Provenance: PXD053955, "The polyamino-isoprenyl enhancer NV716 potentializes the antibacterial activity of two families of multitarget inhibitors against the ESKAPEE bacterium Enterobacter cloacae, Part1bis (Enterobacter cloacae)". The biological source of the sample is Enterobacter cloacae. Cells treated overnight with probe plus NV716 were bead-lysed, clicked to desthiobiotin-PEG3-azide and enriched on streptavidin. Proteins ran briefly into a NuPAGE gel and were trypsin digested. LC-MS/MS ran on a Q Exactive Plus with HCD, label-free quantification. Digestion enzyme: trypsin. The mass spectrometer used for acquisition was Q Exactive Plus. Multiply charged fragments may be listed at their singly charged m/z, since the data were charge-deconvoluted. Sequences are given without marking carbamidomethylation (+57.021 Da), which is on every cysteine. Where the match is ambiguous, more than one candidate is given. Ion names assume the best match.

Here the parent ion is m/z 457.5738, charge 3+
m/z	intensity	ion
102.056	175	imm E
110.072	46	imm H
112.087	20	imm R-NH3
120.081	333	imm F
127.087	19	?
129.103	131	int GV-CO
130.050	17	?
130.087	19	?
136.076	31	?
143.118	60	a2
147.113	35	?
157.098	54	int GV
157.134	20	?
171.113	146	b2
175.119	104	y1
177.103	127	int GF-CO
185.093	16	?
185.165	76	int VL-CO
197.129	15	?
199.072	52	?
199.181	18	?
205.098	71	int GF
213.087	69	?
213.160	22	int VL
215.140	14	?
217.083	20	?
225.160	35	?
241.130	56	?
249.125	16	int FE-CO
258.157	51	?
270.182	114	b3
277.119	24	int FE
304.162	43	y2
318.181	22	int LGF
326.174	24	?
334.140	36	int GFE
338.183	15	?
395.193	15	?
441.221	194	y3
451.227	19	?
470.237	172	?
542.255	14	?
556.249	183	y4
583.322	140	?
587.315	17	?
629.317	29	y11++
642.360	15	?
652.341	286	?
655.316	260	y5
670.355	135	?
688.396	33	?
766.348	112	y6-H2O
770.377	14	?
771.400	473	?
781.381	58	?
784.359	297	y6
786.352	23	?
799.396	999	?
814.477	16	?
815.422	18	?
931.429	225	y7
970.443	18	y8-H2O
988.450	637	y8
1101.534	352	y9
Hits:
* LGVLGFEVDHER (prob. 0.99)
Modifications: none | Chemical formula: C61H95N17O19 | Calculated mass: 1369.6990 Da | Error: +0.4 ppm | Bond coverage: 11 of 11 | Precursor neutral mass: 1369.700 Da | Residues the ladder does not order: none